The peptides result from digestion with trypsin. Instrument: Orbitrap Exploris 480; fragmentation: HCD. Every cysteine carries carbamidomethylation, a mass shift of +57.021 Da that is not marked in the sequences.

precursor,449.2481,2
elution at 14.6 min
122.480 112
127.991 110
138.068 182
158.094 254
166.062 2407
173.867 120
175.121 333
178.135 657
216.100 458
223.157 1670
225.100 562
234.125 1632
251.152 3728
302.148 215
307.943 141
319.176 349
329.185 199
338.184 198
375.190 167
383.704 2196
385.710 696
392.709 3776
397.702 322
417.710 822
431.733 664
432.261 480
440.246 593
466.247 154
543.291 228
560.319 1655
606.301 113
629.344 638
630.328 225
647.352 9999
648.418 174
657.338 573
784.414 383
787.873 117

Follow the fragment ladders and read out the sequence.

The precursor at m/z 449.2481, charge 2+, has a neutral mass of 896.482 Da.

y series, read from the C-terminus, starting from water plus a proton (19.018):
y1 175.121: +156.103 = R
y3 319.176: +144.055 = a gap that could be G + S
y4 432.261: +113.085 = L/I
y5 560.319: +128.058 = Q
y6 647.352: +87.033 = S
y7 784.414: +137.062 = H
MH+ minus the last y ion: 113.07 = L/I

Beginning at a proton (1.007), read the b ions from the N-terminus:
b2 251.152: +250.145 = a gap that could be H + L/I
b3 338.184: +87.032 = S
b4 466.247: +128.063 = Q

Result: LHSQL<gap 144.055>R, incomplete where a mass is shown. L is written for L/I.

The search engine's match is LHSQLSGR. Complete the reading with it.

144.055: SG, 144.053 by calculation
The peptide's calculated mass is 896.483 Da.

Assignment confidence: 99%
Peak assignments: 647.352 -> y6, 392.709 -> y7 2+, 251.152 -> b2, 383.704 -> y7-H2O 2+, 223.157 -> a2, 560.319 -> y5, 629.344 -> y6-H2O, 440.246 -> precursor-H2O 2+, 225.100 -> int HS, 432.261 -> y4, 216.100 -> int SQ, 784.414 -> y7, 319.176 -> y3, 175.121 -> y1, 158.094 -> y1-NH3, 543.291 -> y5-NH3, 630.328 -> y6-NH3, 302.148 -> y3-NH3, 329.185 -> int SQL, 338.184 -> b3, 466.247 -> b4